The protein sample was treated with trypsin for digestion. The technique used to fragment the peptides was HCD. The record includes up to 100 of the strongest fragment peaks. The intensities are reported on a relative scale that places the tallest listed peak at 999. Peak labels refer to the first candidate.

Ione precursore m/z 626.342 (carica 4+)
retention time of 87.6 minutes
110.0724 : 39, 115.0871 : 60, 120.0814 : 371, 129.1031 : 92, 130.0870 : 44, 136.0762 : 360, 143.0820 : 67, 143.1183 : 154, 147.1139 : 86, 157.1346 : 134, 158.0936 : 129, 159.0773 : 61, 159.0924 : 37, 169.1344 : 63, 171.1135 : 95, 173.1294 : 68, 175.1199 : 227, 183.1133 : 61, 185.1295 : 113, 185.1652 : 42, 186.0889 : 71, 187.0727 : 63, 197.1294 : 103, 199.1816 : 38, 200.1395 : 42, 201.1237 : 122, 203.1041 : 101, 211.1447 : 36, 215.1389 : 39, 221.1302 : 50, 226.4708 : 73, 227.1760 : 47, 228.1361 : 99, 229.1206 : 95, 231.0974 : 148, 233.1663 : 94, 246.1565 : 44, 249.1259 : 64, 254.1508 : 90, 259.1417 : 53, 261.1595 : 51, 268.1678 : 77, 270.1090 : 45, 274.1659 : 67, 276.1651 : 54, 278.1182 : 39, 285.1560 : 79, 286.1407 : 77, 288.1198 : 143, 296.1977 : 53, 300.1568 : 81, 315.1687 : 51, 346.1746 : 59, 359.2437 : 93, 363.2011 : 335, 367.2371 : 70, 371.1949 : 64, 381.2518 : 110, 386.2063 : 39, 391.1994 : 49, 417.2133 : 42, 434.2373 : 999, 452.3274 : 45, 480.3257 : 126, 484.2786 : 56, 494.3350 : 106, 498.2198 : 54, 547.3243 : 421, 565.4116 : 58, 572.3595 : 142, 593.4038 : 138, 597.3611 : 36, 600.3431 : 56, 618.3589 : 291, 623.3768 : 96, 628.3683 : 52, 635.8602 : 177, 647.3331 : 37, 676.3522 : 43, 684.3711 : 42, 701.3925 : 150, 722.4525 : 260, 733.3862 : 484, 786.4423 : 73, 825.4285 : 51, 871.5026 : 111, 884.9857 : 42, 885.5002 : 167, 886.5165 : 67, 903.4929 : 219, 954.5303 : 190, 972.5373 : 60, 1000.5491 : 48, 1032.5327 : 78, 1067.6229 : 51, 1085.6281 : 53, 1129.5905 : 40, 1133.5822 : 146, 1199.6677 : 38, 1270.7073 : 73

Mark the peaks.
175.1199: y1 | 276.1651: y2 | 363.2011: y3 | 434.2373: y4 | 547.3243: y5 | 274.1659: y5²⁺ | 618.3589: y6 | 733.3862: y7 | 903.4929: y9 | 1032.5327: y10 | 1133.5822: y11 | 197.1294: b2 | 296.1977: b3 | 367.2371: b4 | 480.3257: b5 | 593.4038: b6 | 722.4525: b7 | 885.5002: b8 | 972.5373: b9 | 1085.6281: b10 | 1199.6677: b11 | 1270.7073: b12 | 158.0936: y1-NH3 | 259.1417: y2-NH3 | 346.1746: y3-NH3 | 417.2133: y4-NH3 | 600.3431: y6-H2O | 954.5303: b9-H2O | 1067.6229: b10-H2O | 169.1344: a2 | 452.3274: a5 | 565.4116: a6 | 143.1183: int VA-CO | 157.1346: int AL-CO | 159.0773: int AS | 171.1135: int VA | 173.1294: int SL-CO | 183.1133: int SL-H2O | 185.1295: int AL | 186.0889: int NA | 187.0727: int EG | 199.1816: int LL-CO | 200.1395: int LN-CO | 201.1237: int SL | 203.1041: int TE-CO | 227.1760: int LL | 228.1361: int LN | 229.1206: int ID | 231.0974: int TE | 268.1678: int PVA | 270.1090: int TEG-H2O | 285.1560: int NAV | 286.1407: int GID | 288.1198: int TEG | 300.1568: int EGI | 315.1687: int SLN | 381.2518: int PVAL | 386.2063: int SLNA | 494.3350: int PVALL | 623.3768: int PVALLE | 136.0762: Imm-Y

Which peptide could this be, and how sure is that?
1) VPVALLEYSLNAVTEGIDAIASTR, probability 99%
Likely interfering peptide: AALDLLFEEGLENVIAR, charge 3, m/z 625.01; its peaks: 143.0820: b2 | 246.1565: y2 | 359.2437: y3 | 371.1949: b4 | 484.2786: b5 | 597.3611: b6 | 701.3925: y6 | 871.5026: y8 | 1000.5491: y9 | 1129.5905: y10